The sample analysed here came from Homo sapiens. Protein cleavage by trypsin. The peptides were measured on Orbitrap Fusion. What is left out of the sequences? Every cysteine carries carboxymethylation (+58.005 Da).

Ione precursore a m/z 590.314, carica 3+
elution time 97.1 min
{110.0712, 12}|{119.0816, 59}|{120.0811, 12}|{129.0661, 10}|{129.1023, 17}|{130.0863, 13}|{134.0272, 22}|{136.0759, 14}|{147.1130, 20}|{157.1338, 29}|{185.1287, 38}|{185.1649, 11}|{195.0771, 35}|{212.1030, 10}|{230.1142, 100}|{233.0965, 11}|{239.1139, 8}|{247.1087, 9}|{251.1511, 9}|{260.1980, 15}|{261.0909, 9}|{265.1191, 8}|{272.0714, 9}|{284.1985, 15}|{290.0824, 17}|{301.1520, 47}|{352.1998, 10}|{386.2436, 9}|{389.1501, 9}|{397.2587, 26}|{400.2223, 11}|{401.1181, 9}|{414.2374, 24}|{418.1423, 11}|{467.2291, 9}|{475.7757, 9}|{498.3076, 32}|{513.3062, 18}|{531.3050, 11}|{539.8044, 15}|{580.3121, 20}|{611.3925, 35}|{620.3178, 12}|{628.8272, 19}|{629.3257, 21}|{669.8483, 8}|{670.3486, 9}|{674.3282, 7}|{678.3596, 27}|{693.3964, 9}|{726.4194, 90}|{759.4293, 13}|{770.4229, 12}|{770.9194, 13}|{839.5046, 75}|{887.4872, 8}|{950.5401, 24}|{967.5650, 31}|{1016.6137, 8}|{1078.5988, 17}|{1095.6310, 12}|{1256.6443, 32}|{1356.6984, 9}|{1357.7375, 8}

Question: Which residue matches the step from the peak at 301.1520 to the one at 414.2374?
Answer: The observed gap, 113.0854, agrees with the residue mass of leucine or isoleucine (L/I), 113.0841.

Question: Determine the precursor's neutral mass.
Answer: It is 1767.920 Da, since (m/z − 1.00728) × 3 gives that value.

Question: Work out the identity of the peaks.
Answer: 147.1130 y1 | 260.1980 y2 | 397.2587 y3 | 498.3076 y4 | 611.3925 y5 | 726.4194 y6 | 839.5046 y7 | 967.5650 y8 | 1095.6310 y9 | 1256.6443 y10 | 628.8272 y10^2 | 678.3596 y11^2 | 770.4229 y13^2 | 230.1142 b2 | 301.1520 b3 | 414.2374 b4 | 513.3062 b5 | 674.3282 b6 | 129.1023 y1-H2O | 130.0863 y1-NH3 | 950.5401 y8-NH3 | 475.7757 y8-NH3^2 | 1078.5988 y9-NH3 | 539.8044 y9-NH3^2 | 620.3178 y10-NH3^2 | 669.8483 y11-NH3^2 | 212.1030 b2-H2O | 386.2436 a4 | 157.1338 internal AI-CO | 185.1287 internal AI | 233.0965 internal VC-CO | 239.1139 internal TH | 251.1511 internal HL | 261.0909 internal VC | 284.1985 internal AIV | 290.0824 internal CQ | 352.1998 internal LTH | 389.1501 internal VCQ | 418.1423 internal CQQ | 467.2291 internal DLTH | 110.0712 immonium H | 629.3257 y10^2 M+1 | 670.3486 y11-NH3^2 M+1 | 770.9194 y13^2 M+1

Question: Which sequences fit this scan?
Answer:
1. TQAIVCQQLDLTHLK [0.99]

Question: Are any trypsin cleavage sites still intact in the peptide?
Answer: There are none.

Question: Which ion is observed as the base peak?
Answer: m/z 230.1142 is due to b2, that is, the first 2 residues (TQ), charge 1+.